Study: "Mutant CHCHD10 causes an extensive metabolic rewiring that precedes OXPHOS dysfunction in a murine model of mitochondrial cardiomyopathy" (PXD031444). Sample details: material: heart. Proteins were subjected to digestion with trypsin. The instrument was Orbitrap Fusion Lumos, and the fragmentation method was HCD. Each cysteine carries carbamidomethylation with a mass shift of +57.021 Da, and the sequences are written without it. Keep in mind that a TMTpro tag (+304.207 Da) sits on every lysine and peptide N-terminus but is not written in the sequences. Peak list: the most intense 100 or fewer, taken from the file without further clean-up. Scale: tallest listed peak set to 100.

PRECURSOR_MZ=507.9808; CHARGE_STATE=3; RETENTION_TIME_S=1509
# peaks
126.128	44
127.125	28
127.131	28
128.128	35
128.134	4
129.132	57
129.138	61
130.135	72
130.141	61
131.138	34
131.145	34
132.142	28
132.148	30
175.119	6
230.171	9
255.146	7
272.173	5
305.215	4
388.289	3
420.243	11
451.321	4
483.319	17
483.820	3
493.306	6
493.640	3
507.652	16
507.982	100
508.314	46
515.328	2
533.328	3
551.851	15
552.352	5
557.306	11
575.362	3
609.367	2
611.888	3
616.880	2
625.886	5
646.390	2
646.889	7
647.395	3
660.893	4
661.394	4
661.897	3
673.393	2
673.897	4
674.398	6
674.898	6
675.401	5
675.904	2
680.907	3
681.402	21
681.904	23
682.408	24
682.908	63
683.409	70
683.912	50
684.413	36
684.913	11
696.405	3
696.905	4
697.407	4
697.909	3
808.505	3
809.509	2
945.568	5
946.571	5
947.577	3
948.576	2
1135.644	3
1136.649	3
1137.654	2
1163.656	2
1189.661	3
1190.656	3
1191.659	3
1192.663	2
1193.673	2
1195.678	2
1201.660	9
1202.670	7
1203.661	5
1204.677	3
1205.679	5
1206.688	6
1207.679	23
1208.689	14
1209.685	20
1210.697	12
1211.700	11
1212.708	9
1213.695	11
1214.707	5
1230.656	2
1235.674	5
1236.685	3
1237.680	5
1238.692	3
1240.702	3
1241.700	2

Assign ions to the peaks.
126.128 = reporter, 127.125 = reporter, 127.131 = reporter, 128.128 = reporter, 128.134 = reporter, 129.132 = reporter, 129.138 = reporter, 130.135 = reporter, 130.141 = reporter, 131.138 = reporter, 131.145 = reporter, 132.142 = reporter, 132.148 = reporter, 175.119 = y1, 255.146 = y2-NH3, 272.173 = y2, 305.215 = whole tag, 420.243 = b1, 483.319 = b3²⁺, 483.820 = b3²⁺ 13C, 507.982 = precursor³⁺, 508.314 = precursor³⁺ 13C, 533.328 = b2, 551.851 = y7²⁺, 552.352 = y7²⁺ 13C, 557.306 = y5, 575.362 = b5²⁺, 616.880 = b6-H2O²⁺, 625.886 = b6²⁺

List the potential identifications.
DLKPSTPR (prob. 99%)